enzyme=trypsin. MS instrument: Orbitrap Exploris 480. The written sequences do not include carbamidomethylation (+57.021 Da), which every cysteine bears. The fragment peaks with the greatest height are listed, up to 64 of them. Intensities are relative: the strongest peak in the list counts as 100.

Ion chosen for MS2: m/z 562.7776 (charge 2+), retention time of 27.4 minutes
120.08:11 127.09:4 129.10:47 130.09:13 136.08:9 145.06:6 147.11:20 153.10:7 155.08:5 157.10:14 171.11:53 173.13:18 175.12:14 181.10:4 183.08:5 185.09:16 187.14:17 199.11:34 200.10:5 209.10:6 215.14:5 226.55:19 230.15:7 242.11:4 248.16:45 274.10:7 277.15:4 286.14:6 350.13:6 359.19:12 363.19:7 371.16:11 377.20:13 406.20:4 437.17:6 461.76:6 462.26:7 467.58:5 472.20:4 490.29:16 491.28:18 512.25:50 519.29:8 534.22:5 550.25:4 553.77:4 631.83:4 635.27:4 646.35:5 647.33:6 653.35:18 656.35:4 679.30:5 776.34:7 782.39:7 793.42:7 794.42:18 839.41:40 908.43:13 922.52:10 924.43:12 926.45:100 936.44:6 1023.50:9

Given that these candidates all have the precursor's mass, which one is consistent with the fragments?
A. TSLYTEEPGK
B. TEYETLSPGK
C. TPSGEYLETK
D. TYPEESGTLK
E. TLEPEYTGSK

It's C: TPSGEYLETK. The counts of b and y ions that match are 3 for A, 3 for B, 14 for C, 3 for D and 4 for E.

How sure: 0.99
Explained peaks: {"926.45": "y8", "171.11": "a2", "512.25": "y9 2+", "129.10": "y1-H2O", "248.16": "y2", "839.41": "y7", "199.11": "b2", "147.11": "y1", "653.35": "y5", "185.09": "PS internal", "490.29": "y4", "157.10": "PS-CO internal", "377.20": "y3", "908.43": "y8-H2O", "130.09": "y1-NH3", "359.19": "y3-H2O", "371.16": "PSGE internal", "1023.50": "y9", "136.08": "imm. Y", "230.15": "y2-H2O", "274.10": "SGE internal", "782.39": "y6", "350.13": "GEY internal", "286.14": "b3", "145.06": "SG internal", "437.17": "SGEY internal", "534.22": "PSGEY internal", "472.20": "b5", "553.77": "prec-H2O 2+", "406.20": "EYL internal", "181.10": "b2-H2O", "635.27": "b6", "242.11": "PSG internal", "277.15": "YL internal"}